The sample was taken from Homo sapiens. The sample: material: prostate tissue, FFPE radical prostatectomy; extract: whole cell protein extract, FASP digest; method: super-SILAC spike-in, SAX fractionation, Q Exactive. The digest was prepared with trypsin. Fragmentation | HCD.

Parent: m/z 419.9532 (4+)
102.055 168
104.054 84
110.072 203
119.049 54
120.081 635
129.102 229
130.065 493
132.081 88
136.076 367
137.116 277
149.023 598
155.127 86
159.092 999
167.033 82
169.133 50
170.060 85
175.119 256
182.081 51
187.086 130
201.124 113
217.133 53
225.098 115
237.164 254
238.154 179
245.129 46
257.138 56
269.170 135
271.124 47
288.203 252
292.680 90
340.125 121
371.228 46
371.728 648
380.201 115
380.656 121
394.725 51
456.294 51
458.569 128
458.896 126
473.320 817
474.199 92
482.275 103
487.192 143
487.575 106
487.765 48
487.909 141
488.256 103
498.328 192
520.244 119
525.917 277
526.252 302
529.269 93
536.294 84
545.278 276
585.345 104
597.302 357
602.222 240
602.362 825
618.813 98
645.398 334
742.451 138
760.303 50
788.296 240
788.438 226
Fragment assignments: 102.055 imm E, 110.072 imm H, 120.081 imm F, 159.092 imm W, 175.119 y1+, 225.098 int SH, 237.164 y4++, 288.203 y2+, 292.680 y5-H2O++, 340.125 int DSH, 394.725 y6++, 456.294 y4-NH3+, 458.569 y10+++, 473.320 y4+, 487.192 int DSHF, 487.575 y11+++, 487.765 y7++, 487.909 y11+++ iso1, 525.917 y12+++, 526.252 y12+++ iso1, 545.278 y8++, 602.362 y5+, 618.813 y9++, 788.438 y6+
Sequence: TDSHFDWWEGKLR, probability 99%
PTMs: none
Chemical formula: C77H105N21O22
Mass error: +5.6 ppm
Matched intensity: 50%
Order not fixed by the main ion series: G10-K11